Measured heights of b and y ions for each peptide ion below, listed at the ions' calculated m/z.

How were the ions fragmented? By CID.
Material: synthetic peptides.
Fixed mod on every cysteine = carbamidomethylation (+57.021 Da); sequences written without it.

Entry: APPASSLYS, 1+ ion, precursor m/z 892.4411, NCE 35
(266.150,3) b3
(337.187,2) b4
(424.219,5) b5
(511.251,5) b6
(624.335,48) b7
(724.351,16) y7
(787.398,100) b8
(821.404,9) y8

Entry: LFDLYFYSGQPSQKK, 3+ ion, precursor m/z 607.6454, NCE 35
(261.160,16) b2
(376.187,14) b3
(489.271,5) b4
(511.767,2) y9^2
(585.301,12) y10^2
(587.351,5) y5
(652.334,2) b5
(666.833,23) y11^2
(723.375,14) y12^2
(772.431,5) y7
(780.888,100) y13^2
(854.422,49) y14^2
(859.463,2) y8

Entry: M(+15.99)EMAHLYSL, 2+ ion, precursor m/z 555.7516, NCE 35
(219.134,47) y2
(277.085,14) b2
(352.192,2) y6^2
(365.157,6) b6^2
(382.197,11) y3
(408.126,11) b3
(446.688,22) b7^2
(479.163,4) b4
(482.234,17) y8^2
(490.204,87) b8^2
(495.281,4) y4
(616.222,11) b5
(632.340,7) y5
(703.377,16) y6
(729.306,28) b6
(834.418,25) y7
(892.369,100) b7
(963.460,3) y8
(979.401,24) b8

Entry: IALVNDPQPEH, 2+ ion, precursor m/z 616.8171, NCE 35
(185.128,9) b2
(285.119,1) y2
(298.213,23) b3
(382.172,44) y3
(397.281,17) b4
(418.680,2) y7^2
(468.215,3) y8^2
(510.231,7) y4
(511.324,10) b5
(524.757,66) y9^2
(560.275,7) y10^2
(607.283,62) y5
(626.351,18) b6
(722.310,28) y6
(723.404,9) b7
(836.353,100) y7
(851.462,29) b8
(935.422,40) y8
(1048.506,18) y9
(1077.557,5) b10
(1119.543,3) y10

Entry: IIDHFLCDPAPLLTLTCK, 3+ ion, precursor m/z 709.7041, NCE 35
(307.143,2) y2
(408.191,13) y3
(450.226,1) b7^2
(473.276,100) y8^2
(507.739,11) b8^2
(508.794,2) y9^2
(521.275,13) y4
(556.266,19) b9^2
(557.320,24) y10^2
(591.784,83) b10^2
(614.834,4) y11^2
(622.323,27) y5
(626.330,2) b5
(640.311,9) b11^2
(694.849,8) y12^2
(696.853,12) b12^2
(735.407,27) y6
(739.414,6) b6
(751.391,1) y13^2
(753.395,26) b13^2
(803.919,18) b14^2
(824.925,1) y14^2
(848.491,6) y7
(860.461,14) b15^2
(899.444,5) b7
(910.984,8) b16^2
(945.544,79) y8
(950.968,1) y16^2
(991.000,4) b17^2
(1014.471,16) b8
(1016.581,4) y9
(1113.634,5) y10
(1182.561,65) b10

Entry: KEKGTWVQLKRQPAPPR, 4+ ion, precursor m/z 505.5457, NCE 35
(175.119,2) y1
(222.134,2) b4^2
(258.145,2) b2
(269.161,2) y5^2
(272.172,4) y2
(354.889,3) y9^3
(357.538,4) b9^3
(365.698,2) b6^2
(369.224,19) y3
(386.240,3) b3
(397.575,4) y10^3
(400.236,4) b10^3
(411.241,11) y7^2
(415.232,4) b7^2
(430.598,6) y11^3
(440.262,3) y4
(443.261,1) b4
(452.270,4) b11^3
(475.288,33) y8^2
(479.261,1) b8^2
(492.625,17) y12^3
(494.956,5) b12^3
(526.307,5) y13^3
(527.307,4) b13^3
(531.830,31) y9^2
(535.803,4) b9^2
(537.314,11) y5
(544.309,2) b5
(545.314,13) y14^3
(550.986,4) b14^3
(583.337,7) b15^3
(588.013,25) y15^3
(595.859,55) y10^2
(615.688,1) b16^3
(631.027,100) y16^3
(645.394,13) y11^2
(665.373,3) y6
(677.901,2) b11^2
(730.388,4) b6
(738.433,6) y12^2
(741.931,2) b12^2
(788.957,2) y13^2
(817.468,16) y14^2
(829.457,3) b7

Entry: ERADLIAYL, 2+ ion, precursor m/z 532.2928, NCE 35
(295.165,31) y2
(366.202,12) y3
(385.214,4) b7^2
(466.745,100) b8^2
(467.771,2) y8^2
(479.286,3) y4
(585.299,3) b5
(698.383,25) b6
(769.420,50) b7
(932.484,20) b8

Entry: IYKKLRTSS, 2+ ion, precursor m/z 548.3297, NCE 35
(277.155,11) b2
(294.130,2) y3
(346.208,3) y6^2
(401.769,20) b6^2
(405.250,9) b3
(410.256,100) y7^2
(450.231,19) y4
(452.292,7) b7^2
(491.788,81) y8^2
(495.808,40) b8^2
(533.345,23) b4
(563.315,71) y5
(646.429,9) b5
(691.410,98) y6
(802.530,10) b6
(819.505,70) y7
(903.577,2) b7
(982.568,5) y8